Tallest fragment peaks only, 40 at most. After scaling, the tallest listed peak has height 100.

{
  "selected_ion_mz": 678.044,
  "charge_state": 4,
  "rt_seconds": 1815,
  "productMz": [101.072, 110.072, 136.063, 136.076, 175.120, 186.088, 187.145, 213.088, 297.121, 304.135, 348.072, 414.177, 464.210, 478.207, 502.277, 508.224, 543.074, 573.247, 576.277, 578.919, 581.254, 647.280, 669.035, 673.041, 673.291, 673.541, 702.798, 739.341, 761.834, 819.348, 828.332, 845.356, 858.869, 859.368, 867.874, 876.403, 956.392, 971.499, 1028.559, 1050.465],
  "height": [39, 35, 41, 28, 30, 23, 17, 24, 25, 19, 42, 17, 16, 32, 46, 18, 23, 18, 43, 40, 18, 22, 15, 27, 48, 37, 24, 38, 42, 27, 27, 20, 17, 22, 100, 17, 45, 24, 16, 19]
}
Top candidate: QGQSSHYGQTDRQGQ[Deamidated]SSHYGQTDR, 25%; or QGQSSHYGQTDRQ[Deamidated]GQSSHYGQTDR, 20%; or QGQSSHYGQTDRQGQSSHYGQTDR isolated at M+1, 20%; or QGQSSHYGQ[Deamidated]TDRQGQSSHYGQTDR, 15%
From protein: Repetin (RPTN, Q6XPR3) | Location: 541-564 | Taxon: Homo sapiens | Measured neutral mass: 2708.147 Da
Annotation under the best match: a1 101.072, H immonium 110.072, Y immonium 136.076, y1 175.120, b2 186.088, b3-NH3 297.121, b6-H2O^2 304.135, b8-H2O^2 414.177, b9-H2O^2 478.207, y5 576.277, y10-H2O^2 581.254, precursor-H2O^4 673.541, y6 739.341, b8-NH3 828.332, b8 845.356, y7-NH3 859.368, y7 876.403, b9-NH3 956.392, y9 1050.465

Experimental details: The sample comes from Homo sapiens. The sample: material: saliva; clinical group: healthy. Cleaved with trypsin. Which fragmentation method? HCD.